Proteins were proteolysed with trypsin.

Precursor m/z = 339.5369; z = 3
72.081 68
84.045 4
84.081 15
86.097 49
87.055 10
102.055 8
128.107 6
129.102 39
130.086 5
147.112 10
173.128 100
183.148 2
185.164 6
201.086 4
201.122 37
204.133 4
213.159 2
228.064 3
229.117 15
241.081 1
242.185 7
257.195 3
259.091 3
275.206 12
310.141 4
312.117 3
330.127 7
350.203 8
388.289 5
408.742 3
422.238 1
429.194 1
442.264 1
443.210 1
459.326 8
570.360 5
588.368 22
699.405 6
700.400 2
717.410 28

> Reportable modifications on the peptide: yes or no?
Modifications to report: none.

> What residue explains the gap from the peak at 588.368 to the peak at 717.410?
gap=129.042; residue=glutamate (E); residue mass=129.043

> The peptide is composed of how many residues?
It has 9 residues.

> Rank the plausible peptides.
SLVEEALKK
Probability correct: 0.99
Other possibilities: nothing close

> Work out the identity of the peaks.
72.081 -> V immonium, 84.045 -> E-H2O immonium, 84.081 -> K-NH3 immonium, 86.097 -> L/I immonium, 102.055 -> E immonium, 129.102 -> y1-H2O, 130.086 -> y1-NH3, 147.112 -> y1, 173.128 -> a2, 185.164 -> internal LV-CO, 201.086 -> internal EA, 201.122 -> b2, 213.159 -> internal LV, 229.117 -> internal VE, 241.081 -> internal EE-H2O, 242.185 -> internal LK, 257.195 -> y2-H2O, 259.091 -> internal EE, 275.206 -> y2, 312.117 -> internal EEA-H2O, 330.127 -> internal EEA, 350.203 -> y6-H2O^2, 388.289 -> y3, 408.742 -> y7^2, 429.194 -> internal VEEA, 442.264 -> internal EALK, 443.210 -> internal EEAL, 459.326 -> y4, 570.360 -> y5-H2O, 588.368 -> y5, 699.405 -> y6-H2O, 717.410 -> y6